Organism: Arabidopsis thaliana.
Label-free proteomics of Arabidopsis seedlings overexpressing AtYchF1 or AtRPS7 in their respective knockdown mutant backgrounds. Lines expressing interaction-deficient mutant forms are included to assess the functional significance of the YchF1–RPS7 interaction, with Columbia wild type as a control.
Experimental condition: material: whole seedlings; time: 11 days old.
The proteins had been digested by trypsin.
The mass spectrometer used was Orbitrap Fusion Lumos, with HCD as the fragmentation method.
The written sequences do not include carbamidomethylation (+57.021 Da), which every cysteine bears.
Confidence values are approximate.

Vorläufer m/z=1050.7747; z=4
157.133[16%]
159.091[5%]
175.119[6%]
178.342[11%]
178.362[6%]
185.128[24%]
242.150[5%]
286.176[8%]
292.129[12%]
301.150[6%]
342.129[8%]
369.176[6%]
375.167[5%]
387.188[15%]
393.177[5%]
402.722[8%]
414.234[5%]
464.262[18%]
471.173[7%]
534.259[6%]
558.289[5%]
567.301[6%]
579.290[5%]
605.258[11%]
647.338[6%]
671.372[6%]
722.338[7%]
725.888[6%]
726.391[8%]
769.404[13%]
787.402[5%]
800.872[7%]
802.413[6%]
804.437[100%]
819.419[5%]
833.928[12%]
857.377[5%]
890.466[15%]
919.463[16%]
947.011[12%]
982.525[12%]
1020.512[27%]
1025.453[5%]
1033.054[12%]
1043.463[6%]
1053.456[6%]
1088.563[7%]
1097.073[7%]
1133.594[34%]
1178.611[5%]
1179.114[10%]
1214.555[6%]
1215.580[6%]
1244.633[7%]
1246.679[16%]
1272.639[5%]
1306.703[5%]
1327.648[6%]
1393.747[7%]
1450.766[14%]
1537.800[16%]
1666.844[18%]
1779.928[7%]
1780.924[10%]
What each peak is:
175.12  y_1 +R
464.26  y_4 +FAA
579.29  y_5 +D
804.44  y_7 +PK
402.72  y_7(2+)
919.46  y_8 +D
1020.51  y_9 +T
1133.59  y_10 +L
567.30  y_10(2+)
1246.68  y_11 +I
1393.75  y_12 +F
1450.77  y_13 +G
725.89  y_13(2+)
1537.80  y_14 +S
769.40  y_14(2+)
1666.84  y_15 +E
833.93  y_15(2+)
1779.93  y_16 +I
890.47  y_16(2+)
947.01  y_17(2+) +L
982.53  y_18(2+) +A
1033.05  y_19(2+) +T
1097.07  y_20(2+) +Q
1178.61  y_21(2+) +Y
185.13  b_2 +IA
387.19  b_4 +SD
800.87  b_15(2+)
1088.56  y_20-NH3(2+)
369.18  b_4-H2O
157.13  a_2
242.15  internal QL
286.18  internal TAL
292.13  internal YQ
301.15  internal TAQ
342.13  internal DPE
375.17  internal YQT-H2O
393.18  internal YQT
414.23  internal TAQL
471.17  internal PEDE
726.39  y_13(2+) isotope
1179.11  y_21(2+) isotope
1780.92  y_16 isotope
Likeliest peptide: IASDPEDESVKETAQLMYQTALIESGFILTDPKDFAAR - 50% / IASDPEDESVKETAQLMYQTALIESGFLLTDPKDFAAR - 50%
The sequence fits with Ile and with Leu.
Neutral mass: 4199.070 Da